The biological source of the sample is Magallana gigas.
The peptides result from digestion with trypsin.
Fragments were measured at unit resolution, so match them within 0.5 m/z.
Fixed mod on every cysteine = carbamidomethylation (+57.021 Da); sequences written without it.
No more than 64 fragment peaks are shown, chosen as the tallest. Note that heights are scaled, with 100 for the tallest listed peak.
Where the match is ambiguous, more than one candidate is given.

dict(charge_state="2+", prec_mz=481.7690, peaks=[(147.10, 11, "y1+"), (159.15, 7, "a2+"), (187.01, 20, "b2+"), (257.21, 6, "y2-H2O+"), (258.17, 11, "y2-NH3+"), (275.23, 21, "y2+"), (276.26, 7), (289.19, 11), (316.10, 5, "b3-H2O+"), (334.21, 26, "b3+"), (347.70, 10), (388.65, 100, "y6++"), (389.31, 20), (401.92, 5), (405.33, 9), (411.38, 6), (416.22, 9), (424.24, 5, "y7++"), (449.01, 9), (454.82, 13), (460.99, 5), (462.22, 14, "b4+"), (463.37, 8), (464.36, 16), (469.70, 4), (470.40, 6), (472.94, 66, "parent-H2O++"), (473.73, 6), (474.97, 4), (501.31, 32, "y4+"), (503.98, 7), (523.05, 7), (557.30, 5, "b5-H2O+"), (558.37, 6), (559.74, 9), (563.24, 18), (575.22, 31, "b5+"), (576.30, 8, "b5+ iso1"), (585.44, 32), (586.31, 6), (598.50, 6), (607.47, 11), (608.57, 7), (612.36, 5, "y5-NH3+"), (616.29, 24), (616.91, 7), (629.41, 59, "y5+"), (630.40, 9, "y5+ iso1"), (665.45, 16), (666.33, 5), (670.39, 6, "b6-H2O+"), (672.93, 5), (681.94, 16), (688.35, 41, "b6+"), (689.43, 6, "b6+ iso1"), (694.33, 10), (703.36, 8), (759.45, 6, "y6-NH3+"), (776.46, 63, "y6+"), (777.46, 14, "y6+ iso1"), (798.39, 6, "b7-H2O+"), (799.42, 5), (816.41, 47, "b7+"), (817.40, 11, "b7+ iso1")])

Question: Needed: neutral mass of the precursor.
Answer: Result 961.523 Da; calc: (m/z − 1.00728) × 2.

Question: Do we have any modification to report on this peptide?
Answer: The answer is no.

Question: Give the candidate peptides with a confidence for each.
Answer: {"DAFQILQK": 0.99}

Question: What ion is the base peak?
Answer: It is y6++ at m/z 388.65: the last 6 residues (FQILQK), charge 2+.

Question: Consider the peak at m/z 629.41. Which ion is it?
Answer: m/z: 629.41 | Ion: y5+ | Description: the last 5 residues (QILQK), charge 1+

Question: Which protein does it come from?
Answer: RING-type E3 ubiquitin transferase (A0A8W8KD57), residues 882 to 889; number of other genes with the same peptide: 2.

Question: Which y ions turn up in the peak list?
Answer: y1, y2, y4, y5, y6 and y7.